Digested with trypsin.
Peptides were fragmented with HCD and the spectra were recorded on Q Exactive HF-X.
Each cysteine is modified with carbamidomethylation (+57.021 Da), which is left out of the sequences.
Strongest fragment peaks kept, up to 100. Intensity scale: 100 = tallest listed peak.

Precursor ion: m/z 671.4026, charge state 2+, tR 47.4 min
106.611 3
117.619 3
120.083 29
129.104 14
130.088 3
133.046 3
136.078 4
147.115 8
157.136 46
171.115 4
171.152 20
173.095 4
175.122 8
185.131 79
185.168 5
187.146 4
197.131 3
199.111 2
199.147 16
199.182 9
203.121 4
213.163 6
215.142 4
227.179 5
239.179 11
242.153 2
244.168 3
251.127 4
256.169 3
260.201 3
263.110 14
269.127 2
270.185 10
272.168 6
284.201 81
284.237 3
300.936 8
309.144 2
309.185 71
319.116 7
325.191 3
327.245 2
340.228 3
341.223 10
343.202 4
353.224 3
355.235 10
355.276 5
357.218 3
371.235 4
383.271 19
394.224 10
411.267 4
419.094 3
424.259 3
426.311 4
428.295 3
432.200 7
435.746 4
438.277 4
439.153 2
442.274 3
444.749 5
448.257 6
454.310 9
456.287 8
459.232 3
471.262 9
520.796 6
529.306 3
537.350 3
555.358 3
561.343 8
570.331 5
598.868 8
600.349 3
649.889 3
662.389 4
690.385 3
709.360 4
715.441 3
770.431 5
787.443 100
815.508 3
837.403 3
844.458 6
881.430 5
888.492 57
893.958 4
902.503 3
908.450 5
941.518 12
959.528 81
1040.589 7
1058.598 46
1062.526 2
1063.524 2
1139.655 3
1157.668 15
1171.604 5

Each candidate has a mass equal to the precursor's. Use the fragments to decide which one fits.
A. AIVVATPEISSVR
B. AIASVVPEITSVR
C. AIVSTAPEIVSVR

A fits best. A count of matched b and y ions gives 16 for A, 6 for B and 6 for C.

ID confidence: confident, 99%
Annotation: a2 = 157.136; internal VA = 171.115; internal VV-CO = 171.152; internal AT = 173.095; y1 = 175.122; b2 = 185.131; internal IV-CO = 185.168; internal TP = 199.111; internal VV = 199.147; internal IV = 213.163; internal VVA = 270.185; b3 = 284.201; a4 = 355.276; internal VVAT = 371.235; b4 = 383.271; y7 2+ = 394.224; a5 = 426.311; y8-H2O 2+ = 435.746; y8 2+ = 444.749; y4 = 448.257; b5 = 454.310; y9-H2O 2+ = 471.262; y10-H2O 2+ = 520.796; b6-H2O = 537.350; b6 = 555.358; y5 = 561.343; y11-H2O 2+ = 570.331; precursor-H2O 2+ = 662.389; y6 = 690.385; y7 = 787.443; y8 = 888.492; y9-H2O = 941.518; y9 = 959.528; y10-H2O = 1040.589; y10 = 1058.598; y11-H2O = 1139.655; y11 = 1157.668